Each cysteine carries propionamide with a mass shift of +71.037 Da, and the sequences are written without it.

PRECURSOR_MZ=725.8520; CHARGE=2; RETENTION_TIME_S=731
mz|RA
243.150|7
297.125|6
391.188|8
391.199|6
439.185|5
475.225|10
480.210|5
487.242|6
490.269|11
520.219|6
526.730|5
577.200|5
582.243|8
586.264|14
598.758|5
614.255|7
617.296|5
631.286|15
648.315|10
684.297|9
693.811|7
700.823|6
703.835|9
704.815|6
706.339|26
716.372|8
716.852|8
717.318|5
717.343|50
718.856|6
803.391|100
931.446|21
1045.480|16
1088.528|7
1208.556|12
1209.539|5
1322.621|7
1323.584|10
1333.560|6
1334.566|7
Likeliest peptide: KNYNQPSEVTDR
Conf.: firm, 99%
PTMs: none
Bond coverage: 8 of 11
Residues whose order the peaks leave open: S7-E8, T10-R12
What each peak is:
y7	803.391
p-NH3++	717.343
y6	706.339
y8	931.446
y9	1045.480
b5-NH3	631.286
y10	1208.556
y4	490.269
b5	648.315
p-H2O++	716.852
y3	391.188
y11	1322.621
int. NYNQ	520.219

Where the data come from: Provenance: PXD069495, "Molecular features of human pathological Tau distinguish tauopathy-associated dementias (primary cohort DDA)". Sample organism: Homo sapiens. Cortex homogenised, sarkosyl-insoluble fraction isolated by ultracentrifugation, FASP trypsin digestion with acrylamide alkylation, C18 desalting; nanoElute C18 90 min gradient on timsTOF Pro in DDA-PASEF mode. Conditions of this sample: material: cerebral cortex; clinical group: chronic traumatic encephalopathy; extract: sarkosyl-insoluble fraction. Proteins were subjected to digestion with trypsin. MS/MS acquired on timsTOF Pro.